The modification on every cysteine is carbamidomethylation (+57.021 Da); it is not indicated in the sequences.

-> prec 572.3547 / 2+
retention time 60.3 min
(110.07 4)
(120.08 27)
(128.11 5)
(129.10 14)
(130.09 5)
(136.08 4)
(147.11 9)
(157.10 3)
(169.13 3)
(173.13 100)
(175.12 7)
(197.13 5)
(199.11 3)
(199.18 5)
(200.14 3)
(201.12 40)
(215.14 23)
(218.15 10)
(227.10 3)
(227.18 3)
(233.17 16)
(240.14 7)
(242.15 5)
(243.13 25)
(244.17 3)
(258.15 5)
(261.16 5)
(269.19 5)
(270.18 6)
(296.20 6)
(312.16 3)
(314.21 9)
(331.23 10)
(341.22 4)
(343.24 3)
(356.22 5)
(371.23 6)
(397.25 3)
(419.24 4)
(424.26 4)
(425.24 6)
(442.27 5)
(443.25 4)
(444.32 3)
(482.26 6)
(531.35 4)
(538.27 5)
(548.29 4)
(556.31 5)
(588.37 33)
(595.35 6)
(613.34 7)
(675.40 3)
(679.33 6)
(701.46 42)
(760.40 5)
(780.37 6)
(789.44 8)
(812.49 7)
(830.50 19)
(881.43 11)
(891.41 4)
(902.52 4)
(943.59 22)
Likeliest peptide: SILELGSLLAK, high
Elemental formula: C52H94N12O16
Intensity explained: 68%
Protein: 26S proteasome non-ATPase regulatory subunit 11 (PSMD11, O00231)
Position in protein: 49-59
Species: Homo sapiens
Residues the ladder does not order: S1-I2
Peaks accounted for: 173.13 a2 | 701.46 y7 | 201.12 b2 | 588.37 y6 | 243.13 LE internal | 215.14 LE-CO internal | 943.59 y9 | 830.50 y8 | 129.10 y1-H2O | 331.23 y3 | 218.15 y2 | 147.11 y1 | 314.21 b3 | 812.49 y8-H2O | 240.14 LGS-H2O internal | 425.24 b4-H2O | 371.23 LGSL internal | 296.20 b3-H2O | 595.35 b6-H2O | 130.09 y1-NH3 | 356.22 ILE internal | 199.18 IL-CO internal | 258.15 LGS internal | 443.25 b4 | 531.35 y5 | 200.14 y2-H2O | 227.18 IL internal | 444.32 y4

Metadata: The biological material was derived from Homo sapiens. The method of fragmentation was HCD.